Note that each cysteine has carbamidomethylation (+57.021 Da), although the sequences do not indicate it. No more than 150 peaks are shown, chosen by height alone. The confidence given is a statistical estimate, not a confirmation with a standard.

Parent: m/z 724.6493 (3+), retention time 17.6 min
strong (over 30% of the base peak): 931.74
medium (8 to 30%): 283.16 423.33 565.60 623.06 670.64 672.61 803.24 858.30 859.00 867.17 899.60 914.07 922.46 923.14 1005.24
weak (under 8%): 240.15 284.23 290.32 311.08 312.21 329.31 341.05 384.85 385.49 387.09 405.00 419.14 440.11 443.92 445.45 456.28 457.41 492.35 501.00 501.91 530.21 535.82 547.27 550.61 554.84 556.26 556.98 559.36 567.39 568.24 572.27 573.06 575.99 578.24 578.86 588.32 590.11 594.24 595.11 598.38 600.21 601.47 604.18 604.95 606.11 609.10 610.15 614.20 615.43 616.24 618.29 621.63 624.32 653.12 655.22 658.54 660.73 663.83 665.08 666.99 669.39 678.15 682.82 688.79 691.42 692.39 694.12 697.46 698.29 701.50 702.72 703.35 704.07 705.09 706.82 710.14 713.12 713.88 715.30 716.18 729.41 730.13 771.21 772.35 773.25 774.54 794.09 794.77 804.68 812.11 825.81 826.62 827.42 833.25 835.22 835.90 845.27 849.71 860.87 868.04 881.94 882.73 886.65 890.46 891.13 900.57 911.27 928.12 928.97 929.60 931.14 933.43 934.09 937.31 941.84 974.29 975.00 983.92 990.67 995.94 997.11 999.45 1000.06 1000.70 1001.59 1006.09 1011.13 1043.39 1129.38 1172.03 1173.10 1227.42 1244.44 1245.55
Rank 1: YFEQM[Oxidation]NVDENNPQKEDR
Conf.: 0.99
Mods: oxidation on M5; Molecular formula: C90H134N26O35S; Explained intensity: 54%; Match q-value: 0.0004; Cleavage: one end was not made by the enzyme; Stretches of unproven order: N10-E15, D16-R17
Ion assignments: y15 2+ at 931.74 | y13 2+ at 803.24 | y10 2+ at 623.06 | y14 2+ at 867.17 | y15-H2O 2+ at 922.46 | y14-H2O 2+ or y14-NH3 2+ at 858.30 | y16 3+ at 670.64 | a2 at 283.16 | y16 2+ at 1005.24 | y11 2+ at 672.61 | y9 2+ at 565.60 | b2 at 311.08 | y8 2+ at 501.00 | b15 2+ at 941.84 | y2 at 290.32 | b5 at 715.30 | b5 13C at 716.18

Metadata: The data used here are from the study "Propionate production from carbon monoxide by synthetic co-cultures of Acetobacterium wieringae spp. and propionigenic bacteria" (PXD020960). Organisms in this study: Acetobacterium wieringae and Anaerotignum neopropionicum DSM 3847. Cell pellets lysed in SDS buffer with sonication; 60 µg protein run shortly on SDS-PAGE, lane cut into four slices, reduced, alkylated, in-gel trypsin digested, C18 cleanup; nanoLC C18 reversed phase, LTQ-Orbitrap XL positive mode, data-dependent CID MS/MS, label-free quantitation. The proteins underwent trypsin digestion. Fragmentation technique: CID. MS2 resolution: low (0.5 m/z tolerance).